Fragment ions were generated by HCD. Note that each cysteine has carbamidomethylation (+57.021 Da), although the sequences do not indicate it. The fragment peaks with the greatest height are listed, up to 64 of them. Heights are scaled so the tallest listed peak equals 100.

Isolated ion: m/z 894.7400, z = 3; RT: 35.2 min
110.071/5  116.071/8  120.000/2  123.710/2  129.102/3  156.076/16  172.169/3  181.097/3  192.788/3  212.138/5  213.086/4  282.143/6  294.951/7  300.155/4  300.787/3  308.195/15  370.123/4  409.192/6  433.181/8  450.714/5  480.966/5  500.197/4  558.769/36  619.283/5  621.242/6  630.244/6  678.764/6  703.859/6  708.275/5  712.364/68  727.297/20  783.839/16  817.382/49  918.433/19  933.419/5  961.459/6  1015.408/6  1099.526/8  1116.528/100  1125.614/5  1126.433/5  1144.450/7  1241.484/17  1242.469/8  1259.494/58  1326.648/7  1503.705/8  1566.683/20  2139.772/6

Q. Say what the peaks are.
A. 156.076: y1 +H; 433.181: y3 +NY; 619.283: y5 +SV; 817.382: y7 +PT; 409.192: y7^2+; 918.433: y8 +T; 1116.528: y10 +PT; 558.769: y10^2+; 1326.648: y12 +PL; 712.364: y13^2+ +P; 500.197: b5; 1015.408: b9; 1144.450: b10 +E; 1259.494: b11 +D; 630.244: b11^2+; 678.764: b12^2+ +P; 727.297: b13^2+ +P; 1566.683: b14 +L; 783.839: b14^2+; 933.419: b17^2+ +PTT; 450.714: y8-18^2+; 1099.526: y10-17; 703.859: y13-17^2+; 1126.433: b10-18; 1241.484: b11-18; 1242.469: b11-17; 621.242: b11-18^2+; 213.086: int(PD); 282.143: int(PTT-18); 300.155: int(PTT); 308.195: int(PPL); 110.071: imm H

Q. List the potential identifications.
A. GPDETKEEEEDPPLPTTPTSVNYH
Confidence: very high

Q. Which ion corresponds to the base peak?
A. The peak at m/z 1116.528 is y10: the last 10 residues (PTTPTSVNYH), charge 1+.